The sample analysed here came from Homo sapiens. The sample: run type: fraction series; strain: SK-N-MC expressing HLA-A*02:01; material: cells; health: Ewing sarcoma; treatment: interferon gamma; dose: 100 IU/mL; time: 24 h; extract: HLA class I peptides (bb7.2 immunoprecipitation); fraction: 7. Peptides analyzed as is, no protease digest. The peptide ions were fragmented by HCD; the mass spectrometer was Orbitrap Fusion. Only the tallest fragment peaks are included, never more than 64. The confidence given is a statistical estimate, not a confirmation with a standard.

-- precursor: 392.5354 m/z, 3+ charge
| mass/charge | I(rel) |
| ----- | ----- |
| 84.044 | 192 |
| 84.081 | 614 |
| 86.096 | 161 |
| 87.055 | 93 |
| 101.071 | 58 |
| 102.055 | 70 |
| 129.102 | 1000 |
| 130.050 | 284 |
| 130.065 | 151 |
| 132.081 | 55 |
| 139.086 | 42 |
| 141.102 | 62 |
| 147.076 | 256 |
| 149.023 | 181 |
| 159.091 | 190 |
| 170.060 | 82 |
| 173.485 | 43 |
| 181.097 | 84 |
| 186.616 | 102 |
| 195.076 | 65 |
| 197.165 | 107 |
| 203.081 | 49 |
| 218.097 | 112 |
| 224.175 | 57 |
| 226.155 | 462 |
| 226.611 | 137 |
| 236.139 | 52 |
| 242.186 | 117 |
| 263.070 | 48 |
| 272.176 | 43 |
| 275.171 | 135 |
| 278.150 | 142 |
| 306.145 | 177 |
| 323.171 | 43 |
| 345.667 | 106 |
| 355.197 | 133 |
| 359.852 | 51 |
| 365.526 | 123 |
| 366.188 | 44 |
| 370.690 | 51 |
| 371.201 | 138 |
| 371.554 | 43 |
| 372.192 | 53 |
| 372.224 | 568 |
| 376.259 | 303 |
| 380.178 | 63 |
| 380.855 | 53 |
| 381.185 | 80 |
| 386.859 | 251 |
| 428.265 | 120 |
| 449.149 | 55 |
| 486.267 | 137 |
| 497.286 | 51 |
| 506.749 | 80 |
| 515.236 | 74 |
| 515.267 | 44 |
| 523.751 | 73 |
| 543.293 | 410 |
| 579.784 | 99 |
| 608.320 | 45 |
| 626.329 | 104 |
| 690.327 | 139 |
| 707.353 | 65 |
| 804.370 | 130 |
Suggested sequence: KLWDM(+15.99)NPKQ 99%
Modifications: oxidation on M5 | Molecular formula: C52H82N14O15S | Monoisotopic mass: 1174.5805 Da | Mass error: +3.3 ppm | Intensity explained: 51% | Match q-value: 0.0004 | Precursor neutral mass: 1174.584 Da | Residues the ladder does not order: K1-L2
Marked peaks: 84.04 immonium Q-NH3 | 84.08 immonium K-NH3 | 86.10 immonium L/I | 87.06 immonium N | 101.07 immonium Q | 130.05 y1-NH3 | 147.08 y1 | 159.09 immonium W | 186.62 y3²⁺ | 224.18 b2-H2O | 242.19 b2 | 275.17 y2 | 345.67 b5²⁺ | 355.20 y3-NH3 | 371.20 precursor-CH4SO³⁺ | 372.22 y3 | 386.86 precursor-NH3³⁺ | 428.27 b3 | 449.15 internal WDM(+15.99) | 486.27 y4 | 506.75 b8-NH3²⁺ | 515.27 b8²⁺ | 543.29 b4 | 626.33 b5-CH4SO | 690.33 b5 | 804.37 b6